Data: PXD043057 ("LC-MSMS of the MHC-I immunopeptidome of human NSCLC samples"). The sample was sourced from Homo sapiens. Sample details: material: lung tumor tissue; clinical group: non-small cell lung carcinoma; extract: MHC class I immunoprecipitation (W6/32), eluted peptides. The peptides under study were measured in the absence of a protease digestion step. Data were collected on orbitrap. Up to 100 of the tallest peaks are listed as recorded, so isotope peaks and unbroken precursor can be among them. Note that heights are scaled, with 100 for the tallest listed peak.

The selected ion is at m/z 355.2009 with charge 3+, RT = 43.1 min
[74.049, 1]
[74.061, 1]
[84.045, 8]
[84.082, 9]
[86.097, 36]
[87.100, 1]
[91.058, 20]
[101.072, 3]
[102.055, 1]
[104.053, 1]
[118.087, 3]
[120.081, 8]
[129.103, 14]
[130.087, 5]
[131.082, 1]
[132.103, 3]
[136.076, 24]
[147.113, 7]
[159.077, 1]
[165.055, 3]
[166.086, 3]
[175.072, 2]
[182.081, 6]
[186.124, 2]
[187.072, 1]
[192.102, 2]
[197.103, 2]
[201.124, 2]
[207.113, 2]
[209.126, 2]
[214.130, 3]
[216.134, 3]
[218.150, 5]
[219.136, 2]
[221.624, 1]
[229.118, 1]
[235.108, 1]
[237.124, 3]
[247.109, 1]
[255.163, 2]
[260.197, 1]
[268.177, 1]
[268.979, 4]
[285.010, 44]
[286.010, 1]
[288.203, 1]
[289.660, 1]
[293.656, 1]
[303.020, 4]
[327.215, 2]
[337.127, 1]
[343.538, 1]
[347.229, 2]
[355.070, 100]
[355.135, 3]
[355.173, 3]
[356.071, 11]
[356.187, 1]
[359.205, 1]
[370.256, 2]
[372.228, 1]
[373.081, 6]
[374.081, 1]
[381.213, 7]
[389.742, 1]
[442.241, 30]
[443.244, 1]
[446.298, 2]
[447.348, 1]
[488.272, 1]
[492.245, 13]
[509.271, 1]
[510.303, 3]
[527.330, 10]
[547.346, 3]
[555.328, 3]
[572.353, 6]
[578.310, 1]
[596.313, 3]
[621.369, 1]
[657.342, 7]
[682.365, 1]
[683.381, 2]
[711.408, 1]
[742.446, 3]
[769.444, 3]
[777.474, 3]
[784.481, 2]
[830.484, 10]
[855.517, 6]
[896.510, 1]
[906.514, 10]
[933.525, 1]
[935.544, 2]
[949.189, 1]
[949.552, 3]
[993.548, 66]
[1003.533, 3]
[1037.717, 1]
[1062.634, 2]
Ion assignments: y1 +K at 147.113; y1++ at 74.061; y2 +A at 218.150; y3 +Y at 381.213; y4 +Q at 509.271; b2 +GR at 214.130; b3 +L at 327.215; b4 +D at 442.241; b4++ at 221.624; b5 +L at 555.328; b6 +Q at 683.381; y1-H2O at 129.103; y1-NH3 at 130.087; y2-NH3 at 201.124; y4-NH3 at 492.245; b2-NH3 at 197.103; a5 at 527.330; imm Q-NH3 at 84.045; imm K-NH3 at 84.082; imm L/I at 86.097; imm Q at 101.072; imm Y at 136.076; imm L/I iso1 at 87.100; b4 iso1 at 443.244
Best hit: GRLDLQYAK (confident, 99%)
Formula: C47H78N14O14; Theoretical neutral mass: 1062.5822 Da; Mass error: -1.2 ppm; Matched intensity: 32%; Backbone bonds with an ion: 7 of 8; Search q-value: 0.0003; Measured neutral mass: 1062.581 Da; Residues whose order the peaks leave open: G1-R2